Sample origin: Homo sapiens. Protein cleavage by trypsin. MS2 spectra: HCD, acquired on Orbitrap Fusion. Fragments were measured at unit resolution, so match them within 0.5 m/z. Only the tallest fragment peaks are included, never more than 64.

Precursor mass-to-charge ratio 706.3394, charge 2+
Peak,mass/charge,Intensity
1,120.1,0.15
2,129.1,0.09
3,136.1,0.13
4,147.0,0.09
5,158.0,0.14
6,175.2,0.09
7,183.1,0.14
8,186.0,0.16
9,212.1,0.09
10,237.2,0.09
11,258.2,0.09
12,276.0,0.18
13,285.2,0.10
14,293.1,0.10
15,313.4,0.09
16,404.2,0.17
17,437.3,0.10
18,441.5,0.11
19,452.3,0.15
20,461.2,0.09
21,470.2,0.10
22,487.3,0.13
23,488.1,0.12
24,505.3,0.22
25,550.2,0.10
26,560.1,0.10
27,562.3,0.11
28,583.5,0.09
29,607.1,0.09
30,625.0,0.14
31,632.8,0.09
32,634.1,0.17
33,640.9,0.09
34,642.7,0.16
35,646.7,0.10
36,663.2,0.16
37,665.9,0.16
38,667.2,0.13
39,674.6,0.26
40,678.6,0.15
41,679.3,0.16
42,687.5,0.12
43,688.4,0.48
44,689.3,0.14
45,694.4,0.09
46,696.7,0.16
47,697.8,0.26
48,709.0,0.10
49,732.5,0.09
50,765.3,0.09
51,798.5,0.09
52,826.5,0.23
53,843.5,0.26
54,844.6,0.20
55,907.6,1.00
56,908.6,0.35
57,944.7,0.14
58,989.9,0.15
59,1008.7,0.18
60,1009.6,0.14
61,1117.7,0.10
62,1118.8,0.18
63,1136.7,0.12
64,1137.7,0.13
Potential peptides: {"AGM[Oxidation]QTPFLIM[Oxidation]DR": 0.99}
Mods: oxidation on M3 and oxidation on M10 | Elemental formula: C60H98N16O19S2 | Mass error: +0.5 ppm | Share of listed intensity explained: 33% | Measured neutral mass: 1410.664 Da | Order taken from the database: A1-G2, P6-L8, M10-D11
Assignments: 175.2 y1+ | 437.3 y3+ | 550.2 y4+ | 907.6 y7+ | 1008.7 y8+ | 1136.7 y9+ | 642.7 y10++ | 129.1 b2+ | 276.0 b3+ | 404.2 b4+ | 505.3 b5+ | 258.2 b3-H2O+ | 487.3 b5-H2O+ | 120.1 immonium F | 908.6 y7+ isotope | 1009.6 y8+ isotope